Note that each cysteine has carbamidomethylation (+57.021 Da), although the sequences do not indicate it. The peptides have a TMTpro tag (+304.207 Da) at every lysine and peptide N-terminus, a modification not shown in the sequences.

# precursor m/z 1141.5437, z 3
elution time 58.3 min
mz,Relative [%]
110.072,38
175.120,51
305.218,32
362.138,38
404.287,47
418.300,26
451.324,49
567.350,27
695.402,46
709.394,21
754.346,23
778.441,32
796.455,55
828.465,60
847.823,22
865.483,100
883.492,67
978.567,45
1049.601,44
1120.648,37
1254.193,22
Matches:
1) VYQTSPTDEDEEDDESSAAALFTSELLR	highly likely, 90%
Precursor mass error: +6.9 ppm | Backbone bonds with an ion: 10 of 27 | Protein match: Traf2 and NCK-interacting protein kinase (Tnik, P83510) | Order not fixed by the main ion series: P6-A18, F22-L27
Assigned peaks: 175.120: y1, 305.218: intact tag, 404.287: b1, 567.350: b2, 695.402: b3, 778.441: b4-18, 796.455: b4, 865.483: y7, 883.492: b5, 978.567: y8, 1049.601: y9, 1120.648: y10

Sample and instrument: Taxonomy: Mus musculus. Experimental condition: material: medial prefrontal cortex. The sample was digested using trypsin. Tandem mass spectra were obtained on Orbitrap Fusion Lumos.